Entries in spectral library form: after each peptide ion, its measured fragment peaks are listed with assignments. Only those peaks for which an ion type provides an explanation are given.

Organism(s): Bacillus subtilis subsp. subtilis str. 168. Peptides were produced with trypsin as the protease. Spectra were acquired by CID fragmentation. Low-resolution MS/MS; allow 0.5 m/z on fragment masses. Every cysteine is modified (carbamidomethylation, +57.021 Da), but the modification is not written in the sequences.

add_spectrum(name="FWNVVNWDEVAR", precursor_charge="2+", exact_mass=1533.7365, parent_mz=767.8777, moz=[334.16,448.35,474.38,547.25,589.35,601.47,618.34,629.36,646.45,775.53,889.51,929.55,930.53,946.47,988.61,1087.64,1201.75], RelativeIntensity=[149,132,93,350,175,66,117,139,181,173,804,1000,63,88,857,155,396], label=["b2","b3","y4","b4","y5","y10++","a5","b5-NH3","b5","y6","y7","b7-NH3","b7-NH3 isotope","b7","y8","y9","y10"])
Estimated probability: 99%